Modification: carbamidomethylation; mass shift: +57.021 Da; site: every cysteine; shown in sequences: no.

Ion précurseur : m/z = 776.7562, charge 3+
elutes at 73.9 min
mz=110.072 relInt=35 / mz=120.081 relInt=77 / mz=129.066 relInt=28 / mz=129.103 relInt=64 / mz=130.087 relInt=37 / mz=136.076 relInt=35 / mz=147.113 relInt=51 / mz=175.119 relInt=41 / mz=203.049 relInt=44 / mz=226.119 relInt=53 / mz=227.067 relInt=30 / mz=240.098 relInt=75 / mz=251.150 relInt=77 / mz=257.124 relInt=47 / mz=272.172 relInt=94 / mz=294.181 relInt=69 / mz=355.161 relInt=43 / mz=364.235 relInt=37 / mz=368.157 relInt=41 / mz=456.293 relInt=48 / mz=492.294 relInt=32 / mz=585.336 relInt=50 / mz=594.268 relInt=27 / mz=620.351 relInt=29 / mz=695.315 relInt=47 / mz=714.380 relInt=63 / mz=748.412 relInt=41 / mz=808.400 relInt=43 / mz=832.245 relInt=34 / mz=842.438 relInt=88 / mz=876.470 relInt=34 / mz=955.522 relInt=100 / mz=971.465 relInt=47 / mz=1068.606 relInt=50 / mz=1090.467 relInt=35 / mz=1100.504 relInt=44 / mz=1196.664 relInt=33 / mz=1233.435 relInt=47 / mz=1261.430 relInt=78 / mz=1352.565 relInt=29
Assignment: IHLQQQQQQQLLQEEALPR
P(correct): 0.99
Modifications: none | Elemental formula: C100H166N32O32 | Matched intensity: 46% | Bond coverage: 15 of 18 | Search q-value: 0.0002 | From protein: LIM domain-containing protein 1 (Limd1, Q9QXD8) | Neutral mass: 2327.247 Da
Explained peaks:
| m/z | ion |
|---|---|
| 110.072 | Imm-H |
| 175.119 | y1 |
| 251.150 | b2 |
| 257.124 | int. QQ |
| 272.172 | y2 |
| 364.235 | b3 |
| 456.293 | y4 |
| 492.294 | b4 |
| 585.336 | y5 |
| 620.351 | b5 |
| 714.380 | y6 |
| 748.412 | b6 |
| 842.438 | y7 |
| 876.470 | b7 |
| 955.522 | y8 |
| 1068.606 | y9 |
| 1196.664 | y10 |
Probable second peptide in the scan: LNPQEYLTSTACR (2+), giving y5 594.268, y6 695.315, y7 808.400, y8 971.465, y9 1100.504

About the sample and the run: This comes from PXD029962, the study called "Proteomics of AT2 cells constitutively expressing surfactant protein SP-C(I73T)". Organism(s): Mus musculus. Experimental condition: strain: C57BL/6J; material: isolated lung alveolar type 2 cells; genotype: Sftpc I73T knock-in (I73T/CreERT). Proteolysis was carried out with trypsin. Instrument and fragmentation method: Q Exactive HF, HCD.